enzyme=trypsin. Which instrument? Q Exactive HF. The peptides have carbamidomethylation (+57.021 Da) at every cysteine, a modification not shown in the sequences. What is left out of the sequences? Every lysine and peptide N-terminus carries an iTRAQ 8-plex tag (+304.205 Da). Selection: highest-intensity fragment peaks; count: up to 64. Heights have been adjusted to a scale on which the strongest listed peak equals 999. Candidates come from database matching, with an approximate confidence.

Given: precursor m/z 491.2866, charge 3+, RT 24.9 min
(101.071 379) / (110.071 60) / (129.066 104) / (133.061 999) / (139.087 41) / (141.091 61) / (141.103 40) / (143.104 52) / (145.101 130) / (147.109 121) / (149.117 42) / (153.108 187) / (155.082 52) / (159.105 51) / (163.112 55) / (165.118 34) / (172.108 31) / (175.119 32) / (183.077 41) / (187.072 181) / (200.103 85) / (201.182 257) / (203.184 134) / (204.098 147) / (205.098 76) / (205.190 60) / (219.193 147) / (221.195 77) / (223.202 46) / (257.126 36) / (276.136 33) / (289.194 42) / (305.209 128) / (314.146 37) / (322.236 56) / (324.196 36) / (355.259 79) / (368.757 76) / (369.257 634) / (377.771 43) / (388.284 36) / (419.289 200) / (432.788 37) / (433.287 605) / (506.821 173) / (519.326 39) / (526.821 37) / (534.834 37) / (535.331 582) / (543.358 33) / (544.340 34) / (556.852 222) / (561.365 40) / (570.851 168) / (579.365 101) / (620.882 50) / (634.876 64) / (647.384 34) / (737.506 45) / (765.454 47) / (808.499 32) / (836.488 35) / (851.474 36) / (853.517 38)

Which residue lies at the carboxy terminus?
That is asparagine (N).

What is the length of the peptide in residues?
Residue count: 8.

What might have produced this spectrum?
KQFGAQAN 99%

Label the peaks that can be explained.
133.061 → y1+
204.098 → y2+
737.506 → b1+
369.257 → b1++
433.287 → b2++
506.821 → b3++
535.331 → b4++
570.851 → b5++
634.876 → b6++
187.072 → y2-NH3+
314.146 → y3-H2O+
526.821 → b4-NH3++
129.066 → internal-GA
172.108 → internal-AQ-CO
200.103 → internal-AQ
205.098 → internal-FG
101.071 → imm(Q)
305.209 → whole tag

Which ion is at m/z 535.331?
m/z 535.331 corresponds to b4++, i.e. the first 4 residues (KQFG), charge 2+.

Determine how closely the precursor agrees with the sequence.
The m/z should be 491.2874 in theory, so the error is -1.7 ppm.

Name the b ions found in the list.
b1, b2, b3, b4, b5 and b6.

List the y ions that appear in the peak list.
y1 and y2.